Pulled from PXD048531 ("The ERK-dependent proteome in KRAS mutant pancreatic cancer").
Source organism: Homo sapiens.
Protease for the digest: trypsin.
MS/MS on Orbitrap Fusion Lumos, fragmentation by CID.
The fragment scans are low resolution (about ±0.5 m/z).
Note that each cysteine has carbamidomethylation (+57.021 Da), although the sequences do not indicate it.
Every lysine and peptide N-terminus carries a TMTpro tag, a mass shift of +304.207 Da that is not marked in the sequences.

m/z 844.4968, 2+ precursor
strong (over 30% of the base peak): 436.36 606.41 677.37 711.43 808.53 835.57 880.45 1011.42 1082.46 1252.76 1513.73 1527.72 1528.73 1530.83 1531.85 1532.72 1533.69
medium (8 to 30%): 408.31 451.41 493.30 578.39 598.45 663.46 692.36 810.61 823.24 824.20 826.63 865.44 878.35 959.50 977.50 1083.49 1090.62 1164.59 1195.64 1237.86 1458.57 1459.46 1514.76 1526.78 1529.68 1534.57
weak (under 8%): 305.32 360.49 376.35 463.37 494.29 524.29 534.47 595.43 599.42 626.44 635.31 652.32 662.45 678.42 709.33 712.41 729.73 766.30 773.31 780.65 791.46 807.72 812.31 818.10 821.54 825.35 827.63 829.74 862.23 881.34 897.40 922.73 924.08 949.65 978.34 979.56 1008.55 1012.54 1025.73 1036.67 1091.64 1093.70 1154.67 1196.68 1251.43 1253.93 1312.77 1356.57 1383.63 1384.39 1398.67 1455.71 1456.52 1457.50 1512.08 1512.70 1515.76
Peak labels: y1 = 451.41, y2 = 598.45, y3 = 711.43, y4 = 810.61, y6 = 1025.73, y7 = 1154.67, y9 = 1312.77, b1 = 376.35, b2 = 463.37, b3 = 534.47, b4 = 663.46, b5 = 791.46, b6 = 878.35, b7 = 977.50, b8 = 1090.62, y6-NH3 = 1008.55, b7-H2O = 959.50, a4 = 635.31, p-H2O++ = 835.57, y2 isotope = 599.42, y3 isotope = 712.41, b7 isotope = 978.34, b8 isotope = 1091.64
Candidates: {"ASAEQSVLFK": 0.99}
Modified residues: only the fixed ones; Formula: C64[13C]14H128N14[15N]4O22; Theoretical neutral mass: 1686.9802 Da; Precursor error: -0.7 ppm; Bond coverage: 9 of 9; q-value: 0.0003; Protein match: Beta/gamma crystallin domain-containing protein 1 (CRYBG1, Q9Y4K1); Residues: 1192-1201